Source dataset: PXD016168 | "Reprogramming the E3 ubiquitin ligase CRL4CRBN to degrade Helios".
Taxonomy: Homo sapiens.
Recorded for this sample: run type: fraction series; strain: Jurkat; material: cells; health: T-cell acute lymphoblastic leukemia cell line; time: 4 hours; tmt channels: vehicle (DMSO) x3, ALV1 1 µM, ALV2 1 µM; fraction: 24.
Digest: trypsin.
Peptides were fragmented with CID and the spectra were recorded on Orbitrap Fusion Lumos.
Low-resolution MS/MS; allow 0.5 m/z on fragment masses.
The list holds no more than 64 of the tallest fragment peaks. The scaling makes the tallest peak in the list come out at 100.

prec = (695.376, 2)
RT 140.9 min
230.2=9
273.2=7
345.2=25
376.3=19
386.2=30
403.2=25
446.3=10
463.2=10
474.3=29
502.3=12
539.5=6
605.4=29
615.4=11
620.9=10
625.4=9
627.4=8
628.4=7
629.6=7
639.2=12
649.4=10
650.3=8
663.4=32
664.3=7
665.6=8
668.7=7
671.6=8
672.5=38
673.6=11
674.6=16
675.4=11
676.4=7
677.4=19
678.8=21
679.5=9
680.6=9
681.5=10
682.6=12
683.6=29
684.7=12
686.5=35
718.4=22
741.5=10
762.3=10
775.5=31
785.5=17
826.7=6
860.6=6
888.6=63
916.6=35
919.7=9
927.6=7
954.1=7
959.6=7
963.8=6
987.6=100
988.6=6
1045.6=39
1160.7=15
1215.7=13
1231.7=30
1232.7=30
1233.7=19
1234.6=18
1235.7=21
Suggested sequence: [TMT6plex]-DEMLGLVPMR [high, 99%]
Calculated mass: 1388.7359 Da
Share of listed intensity explained: 53%
Bonds covered: 8 of 9
Species: Homo sapiens
Matched peaks:
230.2=9 = ?
273.2=7 = ?
345.2=25 = b1
376.3=19 = ?
386.2=30 = y3-NH3
403.2=25 = y3
446.3=10 = a2
463.2=10 = ?
474.3=29 = b2
502.3=12 = y4
539.5=6 = ?
605.4=29 = b3
615.4=11 = y5
620.9=10 = ?
625.4=9 = ?
627.4=8 = ?
628.4=7 = ?
629.6=7 = ?
639.2=12 = ?
649.4=10 = ?
650.3=8 = ?
663.4=32 = ?
664.3=7 = ?
665.6=8 = ?
668.7=7 = ?
671.6=8 = ?
672.5=38 = y6
673.6=11 = y6 13C
674.6=16 = ?
675.4=11 = ?
676.4=7 = ?
677.4=19 = ?
678.8=21 = ?
679.5=9 = ?
680.6=9 = ?
681.5=10 = ?
682.6=12 = ?
683.6=29 = ?
684.7=12 = ?
686.5=35 = precursor-H2O 2+
718.4=22 = b4
741.5=10 = ?
762.3=10 = ?
775.5=31 = b5
785.5=17 = y7
826.7=6 = ?
860.6=6 = a6
888.6=63 = b6
916.6=35 = y8
919.7=9 = ?
927.6=7 = ?
954.1=7 = ?
959.6=7 = a7
963.8=6 = ?
987.6=100 = b7
988.6=6 = b7 13C
1045.6=39 = y9
1160.7=15 = ?
1215.7=13 = b9
1231.7=30 = ?
1232.7=30 = ?
1233.7=19 = ?
1234.6=18 = ?
1235.7=21 = ?